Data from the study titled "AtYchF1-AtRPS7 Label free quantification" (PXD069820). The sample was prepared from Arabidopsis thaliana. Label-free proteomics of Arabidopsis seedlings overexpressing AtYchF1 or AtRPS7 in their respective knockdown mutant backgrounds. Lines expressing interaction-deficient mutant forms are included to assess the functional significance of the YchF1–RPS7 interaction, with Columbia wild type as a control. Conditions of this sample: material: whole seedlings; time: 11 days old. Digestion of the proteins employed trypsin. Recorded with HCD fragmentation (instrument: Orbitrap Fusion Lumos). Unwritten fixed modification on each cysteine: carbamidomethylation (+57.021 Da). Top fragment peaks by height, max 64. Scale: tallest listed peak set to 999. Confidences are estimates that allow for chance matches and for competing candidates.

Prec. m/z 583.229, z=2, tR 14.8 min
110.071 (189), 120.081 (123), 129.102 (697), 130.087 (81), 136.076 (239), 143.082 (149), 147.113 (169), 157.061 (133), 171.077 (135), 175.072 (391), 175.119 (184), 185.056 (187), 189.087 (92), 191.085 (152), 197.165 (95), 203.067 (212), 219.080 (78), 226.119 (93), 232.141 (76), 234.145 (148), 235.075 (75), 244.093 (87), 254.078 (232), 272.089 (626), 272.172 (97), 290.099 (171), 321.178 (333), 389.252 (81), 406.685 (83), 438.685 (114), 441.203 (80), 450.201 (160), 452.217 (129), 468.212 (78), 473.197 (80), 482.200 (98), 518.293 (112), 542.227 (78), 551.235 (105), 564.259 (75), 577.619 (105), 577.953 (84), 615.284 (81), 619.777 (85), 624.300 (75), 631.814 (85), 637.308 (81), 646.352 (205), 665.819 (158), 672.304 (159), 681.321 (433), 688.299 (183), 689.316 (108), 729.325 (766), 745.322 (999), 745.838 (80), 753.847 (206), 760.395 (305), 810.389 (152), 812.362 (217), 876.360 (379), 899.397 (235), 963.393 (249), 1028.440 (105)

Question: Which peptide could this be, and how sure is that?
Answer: DSSM[Oxidation]GGYMSSK
Certainty: 0.85
Competing matches: DSSMGGYM[Oxidation]SSK, 0.15
Same sequence; the site is what is uncertain.

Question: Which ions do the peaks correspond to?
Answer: y1 147.11; y2 234.15; y3 321.18; y4 452.22; y5 615.28; y6 672.30; y7 729.33; y8 876.36; y8++ 438.69; y9 963.39; y9++ 482.20; b2 203.07; b3 290.10; y1-H2O 129.10; y1-NH3 130.09; y8-CH4SO 812.36; y8-CH4SO++ 406.69; y9-CH4SO 899.40; y9-CH4SO++ 450.20; y9-H2O++ 473.20; b2-H2O 185.06; b3-H2O 272.09; a2 175.07; imm Y 136.08